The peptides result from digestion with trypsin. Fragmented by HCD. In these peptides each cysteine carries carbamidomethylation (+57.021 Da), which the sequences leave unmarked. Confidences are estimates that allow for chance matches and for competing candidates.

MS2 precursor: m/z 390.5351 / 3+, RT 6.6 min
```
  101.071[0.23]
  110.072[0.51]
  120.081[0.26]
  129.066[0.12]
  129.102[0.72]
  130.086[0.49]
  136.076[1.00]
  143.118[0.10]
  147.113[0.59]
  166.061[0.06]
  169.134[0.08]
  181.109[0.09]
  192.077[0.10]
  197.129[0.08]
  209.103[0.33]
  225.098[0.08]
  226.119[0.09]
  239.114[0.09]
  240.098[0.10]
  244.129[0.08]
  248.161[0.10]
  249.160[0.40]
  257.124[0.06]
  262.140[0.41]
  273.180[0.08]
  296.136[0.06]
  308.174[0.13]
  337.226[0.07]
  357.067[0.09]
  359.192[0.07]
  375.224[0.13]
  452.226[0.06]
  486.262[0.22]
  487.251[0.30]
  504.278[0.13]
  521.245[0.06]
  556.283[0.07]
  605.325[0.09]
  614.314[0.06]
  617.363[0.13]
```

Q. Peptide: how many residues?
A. Residue count: 11.

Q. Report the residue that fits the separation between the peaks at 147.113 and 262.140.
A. The step is 115.027; aspartate (D) has residue mass 115.027 and matches it.

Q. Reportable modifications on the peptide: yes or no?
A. No, none.

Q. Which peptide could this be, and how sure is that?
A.
1. VAHSGSQQIDK - confident

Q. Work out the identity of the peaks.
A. immonium Q = 101.071; immonium H = 110.072; y1-H2O = 129.102; y1-NH3 = 130.086; a2 = 143.118; y1 = 147.113; y2-H2O = 244.129; y2 = 262.140; int(AHS) = 296.136; b3 = 308.174; y3 = 375.224; b5 = 452.226; b6-H2O = 521.245; y5-NH3 = 614.314

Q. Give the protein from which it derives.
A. SCY1-like protein 2 (Scyl2, Q8CFE4), residues 637 to 647.

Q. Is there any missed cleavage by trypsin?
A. None.

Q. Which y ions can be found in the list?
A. y1, y2 and y3.